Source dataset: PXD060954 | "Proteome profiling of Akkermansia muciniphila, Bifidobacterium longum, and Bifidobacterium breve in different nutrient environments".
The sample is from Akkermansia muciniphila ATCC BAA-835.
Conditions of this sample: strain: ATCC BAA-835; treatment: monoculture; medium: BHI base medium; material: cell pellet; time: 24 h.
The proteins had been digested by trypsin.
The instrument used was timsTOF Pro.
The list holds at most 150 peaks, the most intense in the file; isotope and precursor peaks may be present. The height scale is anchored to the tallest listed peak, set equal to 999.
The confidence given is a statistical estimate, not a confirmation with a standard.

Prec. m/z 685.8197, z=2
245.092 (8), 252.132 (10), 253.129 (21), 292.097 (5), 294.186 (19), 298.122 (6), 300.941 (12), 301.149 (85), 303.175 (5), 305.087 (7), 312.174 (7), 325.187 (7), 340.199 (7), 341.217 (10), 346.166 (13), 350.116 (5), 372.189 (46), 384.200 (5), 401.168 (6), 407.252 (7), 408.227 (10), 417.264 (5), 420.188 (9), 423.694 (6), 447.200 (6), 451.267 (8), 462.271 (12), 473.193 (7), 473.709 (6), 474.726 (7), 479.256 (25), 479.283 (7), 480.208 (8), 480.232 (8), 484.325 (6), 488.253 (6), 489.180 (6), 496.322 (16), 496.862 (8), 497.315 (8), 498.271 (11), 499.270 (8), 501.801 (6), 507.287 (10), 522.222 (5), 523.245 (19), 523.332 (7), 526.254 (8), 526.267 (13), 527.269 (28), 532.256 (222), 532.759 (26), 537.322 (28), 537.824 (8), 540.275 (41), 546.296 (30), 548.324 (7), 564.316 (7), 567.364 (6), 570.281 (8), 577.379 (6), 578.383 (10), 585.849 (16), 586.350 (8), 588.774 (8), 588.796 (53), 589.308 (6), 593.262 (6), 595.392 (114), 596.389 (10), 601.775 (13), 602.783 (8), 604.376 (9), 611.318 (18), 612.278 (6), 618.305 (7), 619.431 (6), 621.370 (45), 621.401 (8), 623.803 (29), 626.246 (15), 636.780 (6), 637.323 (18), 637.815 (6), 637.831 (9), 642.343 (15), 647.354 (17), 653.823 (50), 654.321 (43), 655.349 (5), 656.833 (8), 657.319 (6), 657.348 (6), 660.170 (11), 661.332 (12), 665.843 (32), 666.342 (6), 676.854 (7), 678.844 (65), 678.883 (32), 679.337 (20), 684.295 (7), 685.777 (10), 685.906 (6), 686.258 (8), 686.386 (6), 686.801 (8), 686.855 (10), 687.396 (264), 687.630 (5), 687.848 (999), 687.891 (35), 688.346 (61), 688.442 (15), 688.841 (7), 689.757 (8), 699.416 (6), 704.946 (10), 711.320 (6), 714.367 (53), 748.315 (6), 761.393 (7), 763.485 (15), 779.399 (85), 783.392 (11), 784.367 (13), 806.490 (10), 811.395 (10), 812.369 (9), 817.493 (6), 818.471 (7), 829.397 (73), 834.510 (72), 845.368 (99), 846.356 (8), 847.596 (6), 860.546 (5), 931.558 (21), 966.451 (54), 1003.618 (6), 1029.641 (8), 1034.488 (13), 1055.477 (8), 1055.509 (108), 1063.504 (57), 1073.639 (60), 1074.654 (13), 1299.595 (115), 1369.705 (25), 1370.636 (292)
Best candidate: APM[+15.9949]PLPESNDGAR (favoured, 80%)
Fragment matches: 252.132 (b3-CH4SO), 298.122 (b3-H2O), 303.175 (y3), 462.271 (b5-CH4SO), 498.271 (a5), 526.267 (b5), 593.262 (y11-NH3 2+), 601.775 (y11 2+), 653.823 (prec-CH4SO 2+), 654.321 (prec-CH4SO 2+ isotope), 748.315 (y7), 845.368 (y8), 1055.509 (y10), 1299.595 (y12), 1370.636 (prec)